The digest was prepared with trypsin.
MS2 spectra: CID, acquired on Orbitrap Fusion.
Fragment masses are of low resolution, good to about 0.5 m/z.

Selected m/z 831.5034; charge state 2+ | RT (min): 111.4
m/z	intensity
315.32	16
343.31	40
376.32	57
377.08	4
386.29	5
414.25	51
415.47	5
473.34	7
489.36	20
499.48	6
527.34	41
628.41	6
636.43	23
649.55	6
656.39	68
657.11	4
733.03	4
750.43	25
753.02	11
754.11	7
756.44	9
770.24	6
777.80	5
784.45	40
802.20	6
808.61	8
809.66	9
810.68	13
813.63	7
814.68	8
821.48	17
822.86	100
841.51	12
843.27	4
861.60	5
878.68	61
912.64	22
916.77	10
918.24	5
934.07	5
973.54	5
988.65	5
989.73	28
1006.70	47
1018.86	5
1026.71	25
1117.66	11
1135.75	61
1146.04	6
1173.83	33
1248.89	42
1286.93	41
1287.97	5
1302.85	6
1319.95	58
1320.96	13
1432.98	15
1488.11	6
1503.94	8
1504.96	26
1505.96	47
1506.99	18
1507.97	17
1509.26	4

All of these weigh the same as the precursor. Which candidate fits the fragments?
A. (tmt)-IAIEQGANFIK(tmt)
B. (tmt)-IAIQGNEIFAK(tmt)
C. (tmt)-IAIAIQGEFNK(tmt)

A, sequence (tmt)-IAIEQGANFIK(tmt). Tally of matched b and y ions: 20 for A, 8 for B and 8 for C.

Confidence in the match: firm, 99%
Identified fragments: a1 (315.32), b1 (343.31), y1 (376.32), a2 (386.29), b2 (414.25), y2 (489.36), a3 (499.48), b3 (527.34), a4 (628.41), y3 (636.43), b4 (656.39), y4 (750.43), a5 (756.44), b5 (784.45), a6 (813.63), y5 (821.48), precursor-H2O²⁺ (822.86), b6 (841.51), y6-NH3 (861.60), y6 (878.68), b7 (912.64), y7-H2O (988.65), y7-NH3 (989.73), y7 (1006.70), b8 (1026.71), y8-H2O (1117.66), y8 (1135.75), b9 (1173.83), y9 (1248.89), b10 (1286.93), b10+i (1287.97), y10-NH3 (1302.85), y10 (1319.95), y10+i (1320.96)